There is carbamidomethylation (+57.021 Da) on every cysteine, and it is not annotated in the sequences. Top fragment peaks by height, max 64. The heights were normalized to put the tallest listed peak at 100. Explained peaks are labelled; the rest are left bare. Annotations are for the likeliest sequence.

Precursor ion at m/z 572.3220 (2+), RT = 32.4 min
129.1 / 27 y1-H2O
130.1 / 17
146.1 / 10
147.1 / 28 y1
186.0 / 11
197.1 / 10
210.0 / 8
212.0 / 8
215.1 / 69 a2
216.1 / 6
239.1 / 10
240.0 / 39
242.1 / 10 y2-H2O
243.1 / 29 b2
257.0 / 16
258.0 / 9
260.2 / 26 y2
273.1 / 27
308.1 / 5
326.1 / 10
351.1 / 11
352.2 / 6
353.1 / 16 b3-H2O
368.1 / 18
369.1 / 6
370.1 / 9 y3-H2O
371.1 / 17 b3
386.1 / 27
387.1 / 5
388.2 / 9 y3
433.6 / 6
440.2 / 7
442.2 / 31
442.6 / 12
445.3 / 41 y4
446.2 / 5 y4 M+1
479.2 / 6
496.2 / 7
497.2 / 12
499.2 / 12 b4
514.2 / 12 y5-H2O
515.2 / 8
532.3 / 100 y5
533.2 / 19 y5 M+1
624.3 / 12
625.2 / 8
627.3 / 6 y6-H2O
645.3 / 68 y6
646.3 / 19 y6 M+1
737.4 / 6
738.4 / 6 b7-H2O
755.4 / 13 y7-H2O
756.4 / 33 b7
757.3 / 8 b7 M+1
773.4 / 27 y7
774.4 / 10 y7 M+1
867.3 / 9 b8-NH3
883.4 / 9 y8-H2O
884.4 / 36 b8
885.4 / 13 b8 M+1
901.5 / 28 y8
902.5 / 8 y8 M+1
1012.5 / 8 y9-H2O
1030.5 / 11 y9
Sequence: LEQQLSGQIK
Match confidence: 99%
Elemental formula: C49H86N14O17 | Theoretical neutral mass: 1142.6295 Da | Precursor error: -0.1 ppm | Share of listed intensity explained: 67% | Measured neutral mass: 1142.629 Da | Stretches of unproven order: none

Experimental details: Protein cleavage by trypsin. MS2 fragmentation method: HCD. MS2 resolution: low (0.5 m/z tolerance).